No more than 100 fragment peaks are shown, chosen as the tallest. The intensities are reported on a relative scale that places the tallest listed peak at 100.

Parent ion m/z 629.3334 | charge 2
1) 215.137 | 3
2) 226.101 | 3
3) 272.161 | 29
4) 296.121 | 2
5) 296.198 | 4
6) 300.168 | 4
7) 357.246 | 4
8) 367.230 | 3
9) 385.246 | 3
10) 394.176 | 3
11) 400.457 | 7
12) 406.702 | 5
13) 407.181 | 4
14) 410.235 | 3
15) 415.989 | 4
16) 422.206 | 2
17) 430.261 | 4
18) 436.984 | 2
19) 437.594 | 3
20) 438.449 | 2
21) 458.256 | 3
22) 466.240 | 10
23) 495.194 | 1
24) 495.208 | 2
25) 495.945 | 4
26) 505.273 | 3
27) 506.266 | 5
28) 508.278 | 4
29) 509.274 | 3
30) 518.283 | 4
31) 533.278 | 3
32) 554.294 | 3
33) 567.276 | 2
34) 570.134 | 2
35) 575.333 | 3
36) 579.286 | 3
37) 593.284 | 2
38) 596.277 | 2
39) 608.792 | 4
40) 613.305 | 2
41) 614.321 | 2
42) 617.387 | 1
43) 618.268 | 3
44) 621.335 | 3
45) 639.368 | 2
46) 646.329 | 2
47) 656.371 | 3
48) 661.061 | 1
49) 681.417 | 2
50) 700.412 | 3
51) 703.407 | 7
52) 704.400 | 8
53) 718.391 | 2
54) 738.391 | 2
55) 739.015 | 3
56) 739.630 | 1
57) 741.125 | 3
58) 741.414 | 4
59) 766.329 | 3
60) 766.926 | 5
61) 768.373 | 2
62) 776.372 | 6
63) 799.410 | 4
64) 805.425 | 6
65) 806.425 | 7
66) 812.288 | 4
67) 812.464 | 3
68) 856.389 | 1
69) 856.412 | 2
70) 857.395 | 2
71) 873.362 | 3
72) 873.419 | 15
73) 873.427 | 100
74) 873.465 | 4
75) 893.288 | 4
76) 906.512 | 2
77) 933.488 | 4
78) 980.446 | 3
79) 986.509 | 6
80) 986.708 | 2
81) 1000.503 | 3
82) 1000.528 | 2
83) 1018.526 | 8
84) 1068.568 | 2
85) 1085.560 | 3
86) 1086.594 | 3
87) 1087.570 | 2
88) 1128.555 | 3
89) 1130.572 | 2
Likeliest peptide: TAVLFGAAQDHK (confidence 0.90)
Modifications: none
Elemental formula: C56H88N16O17
Share of listed intensity explained: 12%
Organism: Caulobacter vibrioides
Order not shown by the fragments: T1-V3, F5-K12
Assigned peaks: b3+ (272.16); b4+ (385.25); y8+ (873.42); y9+ (986.51)

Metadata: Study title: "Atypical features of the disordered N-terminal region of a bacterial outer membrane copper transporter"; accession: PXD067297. In terms of species, the sample is from Caulobacter vibrioides NA1000. Peptides were generated by digestion with trypsin. Instrument for these spectra: timsTOF Pro.